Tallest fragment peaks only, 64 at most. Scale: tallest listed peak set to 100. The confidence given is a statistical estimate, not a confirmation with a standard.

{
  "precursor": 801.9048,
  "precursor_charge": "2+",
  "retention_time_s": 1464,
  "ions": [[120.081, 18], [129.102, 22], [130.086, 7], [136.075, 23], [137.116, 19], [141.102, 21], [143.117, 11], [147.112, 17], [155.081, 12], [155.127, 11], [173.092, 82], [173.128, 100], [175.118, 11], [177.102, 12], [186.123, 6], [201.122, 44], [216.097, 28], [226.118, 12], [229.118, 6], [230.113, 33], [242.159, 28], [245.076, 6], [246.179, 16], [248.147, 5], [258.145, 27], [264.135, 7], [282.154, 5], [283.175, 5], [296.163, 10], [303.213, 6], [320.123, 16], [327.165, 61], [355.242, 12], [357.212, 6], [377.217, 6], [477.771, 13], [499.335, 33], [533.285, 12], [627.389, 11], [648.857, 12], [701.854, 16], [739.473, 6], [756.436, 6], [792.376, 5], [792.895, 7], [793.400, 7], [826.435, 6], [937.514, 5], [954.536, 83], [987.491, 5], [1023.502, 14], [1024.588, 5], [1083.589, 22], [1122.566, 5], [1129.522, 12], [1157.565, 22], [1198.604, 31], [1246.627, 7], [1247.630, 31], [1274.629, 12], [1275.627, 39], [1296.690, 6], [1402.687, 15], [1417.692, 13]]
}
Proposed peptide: SLGFDEPTEQPVRK
ID confidence: fairly confident
Not ruled out: none
Backbone bonds with an ion: 10 of 13
Source protein: Jupiter microtubule associated homolog 1 (JPT1, Q9UK76)
Neutral mass: 1601.795 Da
Annotation: 120.08 [F immonium], 129.10 [y1-H2O], 130.09 [y1-NH3], 147.11 [y1], 173.13 [a2], 201.12 [b2], 226.12 [internal QP], 245.08 [internal DE], 258.15 [b3], 303.21 [y2], 320.12 [internal GFD], 477.77 [y8++], 499.34 [y4], 533.29 [y9-H2O++], 627.39 [y5], 701.85 [y12++], 756.44 [y6], 792.90 [prec-H2O++], 793.40 [prec-NH3++], 937.51 [y8-NH3], 954.54 [y8], 1083.59 [y9], 1198.60 [y10], 1402.69 [y12]

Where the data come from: Taxonomy: Homo sapiens. Sample conditions: material: primary proximal tubular epithelial cells; method: SILAC spike-in (heavy reference), Q Exactive. Fragmentation technique: HCD.